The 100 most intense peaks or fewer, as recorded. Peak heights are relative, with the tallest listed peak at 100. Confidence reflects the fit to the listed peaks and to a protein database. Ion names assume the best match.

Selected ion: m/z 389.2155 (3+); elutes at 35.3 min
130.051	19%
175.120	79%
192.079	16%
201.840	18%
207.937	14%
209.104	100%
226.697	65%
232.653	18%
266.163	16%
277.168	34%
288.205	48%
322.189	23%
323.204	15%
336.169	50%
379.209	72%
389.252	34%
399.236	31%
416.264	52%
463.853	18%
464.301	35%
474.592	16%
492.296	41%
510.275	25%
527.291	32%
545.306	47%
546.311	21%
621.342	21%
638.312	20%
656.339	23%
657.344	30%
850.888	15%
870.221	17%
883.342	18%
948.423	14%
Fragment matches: 175.120 is y1, 209.104 is b2, 288.205 is y2, 322.189 is b3, 379.209 is b4, 399.236 is y3-NH3, 416.264 is y3, 464.301 is a5, 492.296 is b5, 527.291 is y4-H2O, 545.306 is y4, 546.311 is y4 isotope, 621.342 is b6, 656.339 is y5-H2O
Assignment: AHLGLEEQLR, probability 99%
Modifications: none | Formula: C50H84N16O16 | Monoisotopic mass: 1164.6251 Da | Error: -0.4 ppm | Intensity explained: 57% | Bonds covered: 8 of 9 | Protein match: Bromodomain-containing protein 1 (BRD1, O95696) | Protein positions: 710-719 | Stretches of unproven order: A1-H2

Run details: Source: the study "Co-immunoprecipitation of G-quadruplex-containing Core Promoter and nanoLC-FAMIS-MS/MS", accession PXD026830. The sample under study is from Homo sapiens. Experimental condition: strain: HEK293T; material: nuclear extract; extract: pull-down with biotinylated G4-containing core promoter DNA; treatment: vehicle (DMSO). Proteins were proteolysed with trypsin. Fragmentation: HCD; instrument: Orbitrap Exploris 480.